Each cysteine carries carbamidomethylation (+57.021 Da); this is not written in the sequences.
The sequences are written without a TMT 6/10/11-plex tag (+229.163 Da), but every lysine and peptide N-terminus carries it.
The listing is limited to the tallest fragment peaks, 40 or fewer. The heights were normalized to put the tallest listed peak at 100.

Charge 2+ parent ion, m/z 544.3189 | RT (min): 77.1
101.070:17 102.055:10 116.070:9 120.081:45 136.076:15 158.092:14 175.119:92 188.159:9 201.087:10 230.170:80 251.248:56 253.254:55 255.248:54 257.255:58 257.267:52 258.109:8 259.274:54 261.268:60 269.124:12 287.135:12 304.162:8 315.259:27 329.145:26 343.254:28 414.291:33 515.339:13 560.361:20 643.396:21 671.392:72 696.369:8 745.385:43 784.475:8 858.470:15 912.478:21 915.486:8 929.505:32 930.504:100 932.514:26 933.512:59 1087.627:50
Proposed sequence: IAEQIER (confidence 98%)
Precursor mass error: -0.3 ppm
Explained intensity: 41%
Backbone bonds with an ion: 5 of 6
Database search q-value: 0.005
Residues the ladder does not order: E3-Q4
Identified fragments: y_1 at 175.119, y_2 at 304.162, y_6 at 745.385, b_1 at 343.254, b_2 at 414.291, b_4 at 671.392, b_5 at 784.475, y_1-NH3 at 158.092, y_2-NH3 at 287.135, a_1 at 315.259, a_3 at 515.339, a_4 at 643.396, prec at 1087.627, internal AEQ at 329.145, imm. Q at 101.070, imm. E at 102.055, tag ion at 230.170

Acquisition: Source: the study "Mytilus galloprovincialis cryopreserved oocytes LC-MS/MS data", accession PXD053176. Species: Mytilus galloprovincialis. The sample: material: oocytes; multiplexed conditions: seawater control, DMSO 1.5 M, ethylene glycol 1.5 M, each cryoprotectant with flash freezing or monitored slow freezing; fraction: 2. The peptides result from digestion with trypsin. What were the spectra measured on? LTQ Orbitrap Elite.